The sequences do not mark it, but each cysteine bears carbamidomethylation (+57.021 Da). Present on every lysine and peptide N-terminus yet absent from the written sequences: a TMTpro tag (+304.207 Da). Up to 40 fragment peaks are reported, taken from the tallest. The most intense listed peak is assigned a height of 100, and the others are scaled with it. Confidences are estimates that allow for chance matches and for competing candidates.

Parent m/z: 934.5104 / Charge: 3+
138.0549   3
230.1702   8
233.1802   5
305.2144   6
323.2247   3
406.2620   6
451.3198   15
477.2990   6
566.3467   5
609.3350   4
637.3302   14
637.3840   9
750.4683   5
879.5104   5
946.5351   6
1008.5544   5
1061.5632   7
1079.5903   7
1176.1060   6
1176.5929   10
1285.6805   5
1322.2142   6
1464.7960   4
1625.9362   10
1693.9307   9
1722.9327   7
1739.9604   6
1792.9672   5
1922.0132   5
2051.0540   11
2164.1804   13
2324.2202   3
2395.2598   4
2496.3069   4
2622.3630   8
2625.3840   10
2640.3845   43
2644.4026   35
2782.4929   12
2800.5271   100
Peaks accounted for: intact tag = 305.21, b1 = 406.26, y1 = 451.32, b2 = 477.30, y2 = 566.35, a3 = 609.34, b3 = 637.33, y3 = 637.38, y4 = 750.47, y5 = 879.51, b6 = 946.54, y6 = 1008.55, b7 = 1061.56, y7 = 1079.59, b16++ = 1176.11, b8 = 1176.59, y9 = 1625.94, b10 = 1722.93
Plausible peptides:
- TACPLVDDNKAEEIADK, 99%
Mods: only the fixed ones; Elemental formula: C102[13C]21H204N24[15N]6O40S; Calculated monoisotopic mass: 2800.5098 Da; Bond coverage: 13 of 16; Neutral mass: 2800.509 Da; Order not fixed by the main ion series: P4-V6, N9-K10

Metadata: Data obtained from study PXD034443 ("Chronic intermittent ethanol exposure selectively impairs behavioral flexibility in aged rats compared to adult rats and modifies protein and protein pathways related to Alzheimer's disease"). The material is from Rattus norvegicus. The sample: material: hippocampus; time: aged (70 weeks old at start); tmt mix: ethanol gavage and water gavage rats; fraction: 20. Digestion protease: trypsin. Mass spectrometer: Q Exactive HF.